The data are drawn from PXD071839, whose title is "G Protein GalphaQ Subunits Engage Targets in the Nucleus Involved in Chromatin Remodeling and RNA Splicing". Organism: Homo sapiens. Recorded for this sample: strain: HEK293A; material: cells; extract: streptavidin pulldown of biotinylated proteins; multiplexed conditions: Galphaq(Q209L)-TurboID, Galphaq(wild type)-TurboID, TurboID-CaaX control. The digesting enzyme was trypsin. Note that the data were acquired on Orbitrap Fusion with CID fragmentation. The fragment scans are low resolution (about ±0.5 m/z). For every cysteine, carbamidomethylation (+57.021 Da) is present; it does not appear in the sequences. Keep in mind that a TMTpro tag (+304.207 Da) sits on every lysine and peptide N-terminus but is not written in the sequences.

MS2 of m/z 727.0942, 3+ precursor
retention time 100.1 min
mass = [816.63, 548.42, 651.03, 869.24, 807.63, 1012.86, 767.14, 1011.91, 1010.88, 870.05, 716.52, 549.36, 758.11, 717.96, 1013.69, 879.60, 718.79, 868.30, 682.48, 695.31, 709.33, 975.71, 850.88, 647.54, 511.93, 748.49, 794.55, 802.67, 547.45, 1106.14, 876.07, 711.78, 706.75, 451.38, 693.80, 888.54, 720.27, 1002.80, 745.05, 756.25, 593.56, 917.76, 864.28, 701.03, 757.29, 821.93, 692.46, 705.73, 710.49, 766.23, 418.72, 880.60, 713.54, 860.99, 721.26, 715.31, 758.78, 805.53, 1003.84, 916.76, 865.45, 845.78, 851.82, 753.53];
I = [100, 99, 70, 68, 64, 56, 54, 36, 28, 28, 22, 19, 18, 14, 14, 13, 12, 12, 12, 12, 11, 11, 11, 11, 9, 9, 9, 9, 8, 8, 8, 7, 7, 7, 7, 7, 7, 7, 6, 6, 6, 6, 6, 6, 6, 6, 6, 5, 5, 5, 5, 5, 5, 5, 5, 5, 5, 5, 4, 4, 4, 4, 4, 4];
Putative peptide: VKGEYDMTVPK (99%)
Modified residues: only the fixed ones | Calculated monoisotopic mass: 2178.2540 Da | Mass error: +3.1 ppm | Bonds covered: 8 of 10 | Protein: Neuroblast differentiation-associated protein AHNAK (AHNAK, Q09666) | Precursor neutral mass: 2178.261 Da | Order not shown by the fragments: K2-E4
Assignments: b9++ (816.63) | y2+ (548.42) | b6++ (651.03) | b9-H2O++ (807.63) | b8++ (767.14) | b7++ (716.52) | y2+ isotope (549.36) | b8-H2O++ (758.11) | y5+ (879.60) | y3+ (647.54) | b4++ (511.93) | y4+ (748.49) | y1+ (451.38) | y10++ (888.54) | b5++ (593.56) | y5+ isotope (880.60)